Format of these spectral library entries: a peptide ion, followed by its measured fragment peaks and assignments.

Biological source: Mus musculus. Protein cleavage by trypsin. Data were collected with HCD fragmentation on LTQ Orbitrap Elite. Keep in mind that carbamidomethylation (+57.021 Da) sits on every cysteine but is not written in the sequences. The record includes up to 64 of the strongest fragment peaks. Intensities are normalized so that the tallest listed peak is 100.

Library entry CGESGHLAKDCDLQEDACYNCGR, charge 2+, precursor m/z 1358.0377
149.943	3	?
150.887	11	?
150.903	4	?
150.943	12	?
150.959	5	?
175.119	4	y(1)
178.283	18	?
232.140	4	y(2)
251.150	3	HL internal
392.172	7	y(3)
489.185	3	y(4)-17
506.214	8	y(4)
600.219	18	a(6)
610.208	3	b(6)-18
611.190	6	?
628.214	33	b(6)
669.279	7	y(5)
713.303	20	b(13)-18^2+
723.284	4	b(7)-18
724.278	4	?
741.298	41	b(7)
756.935	8	?
784.342	4	a(8)
795.302	5	?
812.334	29	b(8)
829.309	8	y(6)
900.344	61	y(7)
923.405	3	b(9)-17
940.429	13	b(9)
1015.371	18	y(8)
1037.448	6	b(10)-18
1055.453	20	b(10)
1112.962	10	y(18)^2+
1141.472	7	y(19)^2+
1144.413	10	y(9)
1184.985	16	y(20)^2+
1240.999	4	y(21)-17^2+
1272.474	12	y(10)
1278.009	4	y(22)^2+
1300.160	3	?
1304.025	10	?
1304.507	8	?
1308.620	3	?
1309.168	16	?
1312.535	8	?
1313.507	3	?
1330.510	19	b(12)
1340.026	3	?
1340.531	9	?
1349.035	31	p-18^2+
1349.523	100	p-17^2+
1385.551	29	y(11)
1443.600	6	b(13)
1500.564	5	y(12)
1571.660	5	b(14)
1643.576	3	y(13)-17
1660.603	22	y(13)
1700.682	5	b(15)
1775.641	20	y(14)
1815.721	15	b(16)
1886.739	3	b(17)
1903.731	17	y(15)
1957.742	3	y(16)-17
1974.764	17	y(16)
Probability correct: 0.99

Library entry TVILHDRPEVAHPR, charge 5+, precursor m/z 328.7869
128.107	3	?
129.102	10	?
136.590	5	y(2)^2+
140.082	3	?
155.118	10	?
158.093	3	y(1)-17
166.061	6	?
173.129	29	a(2)
175.119	28	y(1)
178.134	3	?
185.165	18	VI-28 internal
199.181	11	?
201.123	5	b(2)
205.119	4	y(3)^2+
211.144	3	?
212.140	3	?
213.160	4	VI internal
223.155	4	LH-28 internal
227.103	3	PE internal
234.124	4	?
251.151	8	LH internal
253.094	4	HD internal
254.161	3	y(2)-18
255.109	4	?
255.145	9	y(2)-17
272.136	4	DR internal
272.172	38	y(2)
304.158	6	?
304.411	3	?
305.491	2	?
312.167	3	?
318.149	8	?
353.685	4	?
359.525	3	y(9)^3+
367.683	3	?
374.691	2	?
399.537	7	?
403.205	8	?
405.211	100	y(10)^3+
409.231	7	y(3)
424.226	2	?
431.230	4	?
442.906	13	y(11)^3+
457.734	5	?
459.743	2	?
471.732	3	?
472.758	2	y(8)-17^2+
480.268	11	y(4)
481.270	24	y(8)^2+
498.231	4	DRPE internal
530.277	3	?
538.784	50	y(9)^2+
579.336	6	y(5)
598.801	4	y(10)-17^2+
607.313	39	y(10)^2+
635.290	4	?
663.856	7	y(11)^2+
668.336	4	?
734.357	3	?
748.372	3	?
777.399	4	?
805.412	16	?
918.478	4	?
942.453	2	?
Probability correct: 0.99

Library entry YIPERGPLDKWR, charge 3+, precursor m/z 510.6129
120.081	2	?
122.081	1	?
129.102	8	?
130.086	2	?
136.075	30	imm. Y
147.113	3	?
157.097	1	?
159.076	1	?
175.119	5	y(1)
176.037	1	?
178.053	1	?
178.286	2	?
185.092	2	?
195.014	2	?
201.123	2	?
217.137	3	?
226.986	1	?
227.103	1	PE internal
244.165	2	?
249.160	36	a(2)
277.155	4	b(2)
280.067	2	?
282.101	5	?
298.078	2	?
299.139	1	?
311.687	2	?
341.182	2	?
361.198	2	y(2)
383.201	2	PER internal
412.892	1	?
418.563	18	y(10)^3+
428.249	2	?
450.230	2	?
474.074	4	?
475.749	4	?
489.292	11	y(3)
492.085	10	?
513.349	1	?
514.292	4	y(8)^2+
537.278	2	PERGP internal
549.298	5	?
563.286	2	?
578.814	3	y(9)^2+
586.306	3	y(4)-18
604.321	2	y(4)
618.336	2	y(10)-18^2+
618.830	8	y(10)-17^2+
627.341	100	y(10)^2+
634.323	1	?
642.844	2	?
645.340	2	?
648.342	1	?
650.358	2	PERGPL internal
660.414	1	?
662.384	2	?
683.886	2	y(11)^2+
705.372	4	?
737.395	2	?
749.412	5	?
765.388	9	?
818.453	2	?
836.450	1	?
871.474	2	y(7)
923.494	2	?
Probability correct: 0.99